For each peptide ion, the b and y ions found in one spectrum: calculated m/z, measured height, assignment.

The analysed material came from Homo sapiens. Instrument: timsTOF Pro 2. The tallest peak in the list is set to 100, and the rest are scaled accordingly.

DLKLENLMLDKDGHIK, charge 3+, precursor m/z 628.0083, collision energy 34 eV
349.203 ... 81 <y6^2+>
454.277 ... 25 <y4>
463.259 ... 54 <y8^2+>
470.297 ... 55 <b4>
569.304 ... 29 <y5>
599.340 ... 7 <b5>
697.399 ... 70 <y6>
706.864 ... 87 <y12^2+>
713.383 ... 42 <b6>
763.406 ... 100 <y13^2+>
812.426 ... 65 <y7>
826.467 ... 68 <b7>
827.453 ... 45 <y14^2+>
868.456 ... 6 <b15^2+>
925.510 ... 26 <y8>
957.507 ... 15 <b8>
1056.551 ... 23 <y9>
1070.591 ... 29 <b9>
1169.635 ... 27 <y10>
1412.720 ... 29 <y12>

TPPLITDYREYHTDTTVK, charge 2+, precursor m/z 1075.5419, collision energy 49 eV
563.304 ... 79 <y5>
664.351 ... 100 <y6>
738.403 ... 99 <b7>
1057.568 ... 44 <b9>
1412.680 ... 46 <y11>

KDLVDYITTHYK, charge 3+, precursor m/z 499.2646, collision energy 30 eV
310.176 ... 39 <y2>
447.235 ... 39 <y3>
548.283 ... 30 <y4>
571.309 ... 36 <b5>
649.330 ... 100 <y5>
734.372 ... 40 <b6>
762.414 ... 43 <y6>
847.456 ... 48 <b7>
1040.505 ... 23 <y8>